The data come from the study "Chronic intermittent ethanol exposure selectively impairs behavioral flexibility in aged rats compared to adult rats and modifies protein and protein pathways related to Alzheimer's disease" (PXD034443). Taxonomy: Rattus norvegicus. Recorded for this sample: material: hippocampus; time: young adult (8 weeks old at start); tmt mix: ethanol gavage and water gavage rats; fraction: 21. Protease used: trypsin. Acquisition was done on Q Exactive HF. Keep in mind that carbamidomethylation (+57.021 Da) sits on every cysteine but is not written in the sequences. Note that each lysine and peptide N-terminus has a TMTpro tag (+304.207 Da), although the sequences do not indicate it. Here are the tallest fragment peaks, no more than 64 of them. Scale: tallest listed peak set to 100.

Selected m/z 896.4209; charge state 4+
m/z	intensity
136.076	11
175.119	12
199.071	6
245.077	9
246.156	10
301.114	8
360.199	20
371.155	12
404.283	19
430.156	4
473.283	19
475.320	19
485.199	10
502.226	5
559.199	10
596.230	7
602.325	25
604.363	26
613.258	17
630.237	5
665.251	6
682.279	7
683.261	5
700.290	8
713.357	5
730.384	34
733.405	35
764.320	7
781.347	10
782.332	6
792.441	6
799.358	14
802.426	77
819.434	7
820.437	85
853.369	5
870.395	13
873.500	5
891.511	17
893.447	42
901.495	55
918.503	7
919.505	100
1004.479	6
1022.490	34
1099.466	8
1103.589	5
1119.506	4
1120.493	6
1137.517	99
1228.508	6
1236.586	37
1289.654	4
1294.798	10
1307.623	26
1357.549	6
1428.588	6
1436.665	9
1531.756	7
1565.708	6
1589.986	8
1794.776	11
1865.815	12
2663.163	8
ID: VAEESVPSGENQSVAGGDEEAVDEYQELNAR
Assignment confidence: secure, 99%
Alternative assignments: nothing close
Modifications: only the fixed ones
Elemental formula: C142[13C]7H233N39[15N]2O61
Precursor error: -0.6 ppm
Explained intensity: 83%
Bonds covered: 24 of 30
From protein: Exocyst complex component 1 (Exoc1, A0A8I5ZLJ5)
Measured neutral mass: 3581.654 Da
Order not fixed by the main ion series: P7-S8, G9-E10, N11-Q12, S13-V14, G16-D18
Identified fragments:
imm(Y) 136.076
y1 175.119
int DE 245.077
y2 246.156
int GEN 301.114
y3 360.199
int PSGE 371.155
b1 404.283
y4 473.283
b2 475.320
int PSGEN 485.199
y5 602.325
b3 604.363
int PSGENQ 613.258
y6-NH3 713.357
y6 730.384
b4 733.405
a5 792.441
b5-H2O 802.426
b5 820.437
a6 891.511
y7 893.447
b6-H2O 901.495
b6 919.505
y8-H2O 1004.479
y8 1022.490
b8 1103.589
y9-H2O 1119.506
y9-NH3 1120.493
y9 1137.517
y10 1236.586
b10 1289.654
y11 1307.623
y12 1436.665
b12 1531.756
y13 1565.708
y16 1794.776
y17 1865.815